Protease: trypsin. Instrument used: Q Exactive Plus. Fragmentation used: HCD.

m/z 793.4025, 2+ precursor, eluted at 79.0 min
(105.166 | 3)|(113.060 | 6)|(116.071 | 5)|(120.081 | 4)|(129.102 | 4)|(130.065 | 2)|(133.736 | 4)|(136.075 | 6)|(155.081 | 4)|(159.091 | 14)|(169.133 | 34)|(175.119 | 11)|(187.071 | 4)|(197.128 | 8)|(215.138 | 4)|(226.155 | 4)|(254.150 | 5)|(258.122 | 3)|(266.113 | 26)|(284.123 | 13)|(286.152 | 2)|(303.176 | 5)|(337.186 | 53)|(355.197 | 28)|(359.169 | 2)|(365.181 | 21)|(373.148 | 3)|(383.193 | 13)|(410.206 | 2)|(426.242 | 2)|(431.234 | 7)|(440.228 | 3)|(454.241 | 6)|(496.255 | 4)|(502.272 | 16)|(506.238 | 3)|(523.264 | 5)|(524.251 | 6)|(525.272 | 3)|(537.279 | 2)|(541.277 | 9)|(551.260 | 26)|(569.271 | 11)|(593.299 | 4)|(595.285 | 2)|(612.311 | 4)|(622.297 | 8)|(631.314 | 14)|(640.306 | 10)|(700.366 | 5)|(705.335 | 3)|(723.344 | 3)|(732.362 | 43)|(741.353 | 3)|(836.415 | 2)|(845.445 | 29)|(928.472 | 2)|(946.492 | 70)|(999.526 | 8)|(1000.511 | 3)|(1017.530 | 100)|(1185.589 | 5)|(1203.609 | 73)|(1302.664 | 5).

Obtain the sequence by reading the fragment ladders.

The precursor sits at m/z 793.4025 with charge 2+, so the neutral mass is 1584.790 Da.

Reading from the C-terminal end, the y series starts at water plus a proton (19.018):
y1 175.119: +156.101 = R
y2 303.176: +128.057 = Q
y3 431.234: +128.058 = Q
y4 502.272: +71.038 = A
y5 631.314: +129.042 = E
y6 732.362: +101.048 = T
y7 845.445: +113.083 = L/I
y8 946.492: +101.047 = T
y9 1017.530: +71.038 = A
y10 1203.609: +186.079 = W
Gap from the last y ion to MH+: 382.19 = an unread stretch

Stepping through the b ions from the N-terminus, beginning from a proton (1.007):
b(n) 187.071: +186.064 = a mass that would fit W, or A + D, or E + G
b(n) 284.123: +97.052 = P
b(n) 383.193: +99.070 = V
b(n) 569.271: +186.078 = W
b(n) 640.306: +71.035 = A
b(n) 741.353: +101.047 = T

Combined: [186.064]PVWATLTEAQQR. These steps give only the mass of each gap. Each L may be isoleucine.

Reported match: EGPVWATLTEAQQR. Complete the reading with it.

- EG: calculated 186.064, observed 186.064
Total: 1584.790 Da calculated, 1584.790 Da from the precursor.

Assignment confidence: 99%
Matched peaks: 1017.530 = y9+, 1203.609 = y10+, 946.492 = y8+, 732.362 = y6+, 169.133 = int(PV-CO), 845.445 = y7+, 355.197 = a4+, 551.260 = b5-H2O+, 266.113 = b3-H2O+, 365.181 = b4-H2O+, 502.272 = y4+, 631.314 = y5+, 159.091 = imm W, 383.193 = b4+, 284.123 = b3+, 569.271 = b5+, 175.119 = y1+, 640.306 = b6+, 541.277 = a5+, 197.128 = int(PV), 999.526 = y9-H2O+, 622.297 = b6-H2O+, 431.234 = y3+, 454.241 = int(PVWA), 1185.589 = y10-H2O+, 700.366 = y12++, 303.176 = y2+, 254.150 = int(GPV), 187.071 = b2+, 155.081 = int(GP), 215.138 = int(TL), 593.299 = y10-H2O++, 612.311 = a6+, 741.353 = b7+, 1000.511 = y9-NH3+, 723.344 = b7-H2O+, 440.228 = int(GPVW), 258.122 = int(WA), 359.169 = int(WAT), 286.152 = y2-NH3+